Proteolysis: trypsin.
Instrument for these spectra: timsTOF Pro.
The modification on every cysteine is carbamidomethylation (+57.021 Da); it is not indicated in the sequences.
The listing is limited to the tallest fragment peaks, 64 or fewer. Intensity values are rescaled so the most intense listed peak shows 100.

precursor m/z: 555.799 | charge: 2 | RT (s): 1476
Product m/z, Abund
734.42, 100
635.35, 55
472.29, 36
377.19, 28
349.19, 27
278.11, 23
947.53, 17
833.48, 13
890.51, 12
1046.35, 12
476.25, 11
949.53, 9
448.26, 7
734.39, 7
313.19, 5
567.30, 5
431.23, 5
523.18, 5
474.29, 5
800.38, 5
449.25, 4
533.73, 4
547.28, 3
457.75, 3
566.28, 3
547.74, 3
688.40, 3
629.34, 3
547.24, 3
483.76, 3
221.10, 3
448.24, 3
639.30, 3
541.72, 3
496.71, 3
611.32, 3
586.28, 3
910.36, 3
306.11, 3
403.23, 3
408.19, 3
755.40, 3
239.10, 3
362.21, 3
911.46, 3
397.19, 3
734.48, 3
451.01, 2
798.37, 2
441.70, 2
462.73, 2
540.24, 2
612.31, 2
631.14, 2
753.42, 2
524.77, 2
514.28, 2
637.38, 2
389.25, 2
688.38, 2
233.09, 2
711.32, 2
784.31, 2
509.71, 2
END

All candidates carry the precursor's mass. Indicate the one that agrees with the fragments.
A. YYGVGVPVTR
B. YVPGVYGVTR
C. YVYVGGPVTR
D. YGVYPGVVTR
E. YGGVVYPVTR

E (YGGVVYPVTR).

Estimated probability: 99%
Peak annotations:
y6	734.42
y5	635.35
y4	472.29
b4	377.19
a4	349.19
b3	278.11
y9	947.53
y7	833.48
y8	890.51
b5	476.25
int GGVV	313.19
b6	639.30
a6	611.32